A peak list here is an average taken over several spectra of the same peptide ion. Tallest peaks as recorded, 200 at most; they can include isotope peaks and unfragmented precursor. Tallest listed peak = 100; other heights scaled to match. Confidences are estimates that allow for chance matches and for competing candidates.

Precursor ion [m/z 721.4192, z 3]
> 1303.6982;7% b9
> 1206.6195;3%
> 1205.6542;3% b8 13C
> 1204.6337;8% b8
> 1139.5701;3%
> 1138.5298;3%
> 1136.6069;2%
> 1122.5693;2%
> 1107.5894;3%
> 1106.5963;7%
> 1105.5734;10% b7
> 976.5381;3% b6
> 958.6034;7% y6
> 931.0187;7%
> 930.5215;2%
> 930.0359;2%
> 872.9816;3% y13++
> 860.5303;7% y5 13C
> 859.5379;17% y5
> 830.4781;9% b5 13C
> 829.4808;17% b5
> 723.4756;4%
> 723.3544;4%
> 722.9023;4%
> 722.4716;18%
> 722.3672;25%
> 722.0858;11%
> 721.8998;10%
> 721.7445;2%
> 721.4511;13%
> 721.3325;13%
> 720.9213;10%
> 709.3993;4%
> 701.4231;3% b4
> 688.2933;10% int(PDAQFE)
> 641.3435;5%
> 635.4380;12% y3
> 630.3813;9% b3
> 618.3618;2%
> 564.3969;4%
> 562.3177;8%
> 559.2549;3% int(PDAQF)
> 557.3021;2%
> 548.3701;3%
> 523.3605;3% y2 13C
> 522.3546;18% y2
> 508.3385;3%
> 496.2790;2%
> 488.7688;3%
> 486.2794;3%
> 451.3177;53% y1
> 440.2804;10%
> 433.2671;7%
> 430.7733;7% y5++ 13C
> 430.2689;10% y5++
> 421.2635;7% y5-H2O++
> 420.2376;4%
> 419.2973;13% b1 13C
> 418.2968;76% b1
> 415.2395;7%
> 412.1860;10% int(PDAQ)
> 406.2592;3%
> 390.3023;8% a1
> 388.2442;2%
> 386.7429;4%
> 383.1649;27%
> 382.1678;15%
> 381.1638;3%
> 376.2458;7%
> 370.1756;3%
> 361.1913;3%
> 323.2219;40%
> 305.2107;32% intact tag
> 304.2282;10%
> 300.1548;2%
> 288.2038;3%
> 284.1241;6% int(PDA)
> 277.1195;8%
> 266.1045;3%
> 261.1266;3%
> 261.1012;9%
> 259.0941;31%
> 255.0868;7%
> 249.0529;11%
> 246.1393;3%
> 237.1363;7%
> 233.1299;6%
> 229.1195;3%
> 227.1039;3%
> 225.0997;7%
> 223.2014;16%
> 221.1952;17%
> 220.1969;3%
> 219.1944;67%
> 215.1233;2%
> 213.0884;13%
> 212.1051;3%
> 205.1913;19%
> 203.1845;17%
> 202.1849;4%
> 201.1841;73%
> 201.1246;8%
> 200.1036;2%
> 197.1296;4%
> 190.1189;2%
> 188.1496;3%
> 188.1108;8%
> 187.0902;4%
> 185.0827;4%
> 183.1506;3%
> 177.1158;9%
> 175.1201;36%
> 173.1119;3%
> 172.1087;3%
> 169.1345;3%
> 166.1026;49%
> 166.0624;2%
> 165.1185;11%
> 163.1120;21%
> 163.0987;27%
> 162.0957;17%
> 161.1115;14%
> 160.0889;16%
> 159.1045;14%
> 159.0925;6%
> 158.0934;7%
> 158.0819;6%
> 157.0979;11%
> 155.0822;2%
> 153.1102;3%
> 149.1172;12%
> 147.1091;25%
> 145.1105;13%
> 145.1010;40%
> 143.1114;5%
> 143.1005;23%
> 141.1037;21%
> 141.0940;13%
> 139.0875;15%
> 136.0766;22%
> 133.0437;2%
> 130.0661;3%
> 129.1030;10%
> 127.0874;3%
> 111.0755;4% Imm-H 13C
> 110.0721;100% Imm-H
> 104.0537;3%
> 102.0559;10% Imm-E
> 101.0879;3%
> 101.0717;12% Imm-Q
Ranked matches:
1. [+304.2054]-LPDAQFEVVHSLAK[+304.2054]: 0.99
Order taken from the database: P2-D3, H10-S11

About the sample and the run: The sample was prepared from Escherichia coli. Fragmentation | HCD.